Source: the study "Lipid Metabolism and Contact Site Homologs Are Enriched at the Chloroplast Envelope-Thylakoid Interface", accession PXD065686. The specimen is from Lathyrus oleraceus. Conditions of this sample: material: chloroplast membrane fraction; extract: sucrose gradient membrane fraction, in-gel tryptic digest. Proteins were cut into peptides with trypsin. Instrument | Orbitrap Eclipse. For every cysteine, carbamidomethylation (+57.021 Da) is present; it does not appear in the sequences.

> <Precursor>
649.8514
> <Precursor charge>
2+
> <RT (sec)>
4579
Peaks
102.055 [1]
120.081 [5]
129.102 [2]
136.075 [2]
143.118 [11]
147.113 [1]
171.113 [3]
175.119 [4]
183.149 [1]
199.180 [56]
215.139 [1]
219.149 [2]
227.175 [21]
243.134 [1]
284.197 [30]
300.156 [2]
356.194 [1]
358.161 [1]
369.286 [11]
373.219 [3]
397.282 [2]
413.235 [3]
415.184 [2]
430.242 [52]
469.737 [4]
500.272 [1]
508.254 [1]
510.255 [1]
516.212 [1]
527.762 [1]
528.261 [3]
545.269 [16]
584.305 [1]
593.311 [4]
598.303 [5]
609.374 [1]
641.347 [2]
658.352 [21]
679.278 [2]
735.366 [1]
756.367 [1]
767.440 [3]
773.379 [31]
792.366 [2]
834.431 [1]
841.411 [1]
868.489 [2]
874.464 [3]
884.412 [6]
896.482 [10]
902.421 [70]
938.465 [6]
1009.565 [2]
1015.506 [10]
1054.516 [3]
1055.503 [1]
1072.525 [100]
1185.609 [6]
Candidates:
1) LLGIEDLDGPTR (confidence 99%)
Theoretical neutral mass: 1297.6878 Da
Mass error: +0.4 ppm
Bond coverage: 10 of 11
From protein: Ycf3-interacting protein 1 (KIW84_043333, A0A9D4XDN6)
Protein positions: 146-157
Species: Pisum sativum
Order not shown by the fragments: P10-T11
Fragment matches:
immonium E: 102.055
LG-CO internal: 143.118
LG internal: 171.113
y1: 175.119
a2: 199.180
IE-CO internal: 215.139
b2: 227.175
IE internal: 243.134
b3: 284.197
GIE internal: 300.156
y3-NH3: 356.194
IED internal: 358.161
a4: 369.286
y3: 373.219
b4: 397.282
GIED internal: 415.184
y4: 430.242
y9++: 508.254
y10-H2O++: 527.762
y5: 545.269
y11-H2O++: 584.305
y11++: 593.311
b6: 641.347
y6: 658.352
y7: 773.379
y8-H2O: 884.412
y8: 902.421
y9: 1015.506
y10-H2O: 1054.516
y10-NH3: 1055.503
y10: 1072.525
y11: 1185.609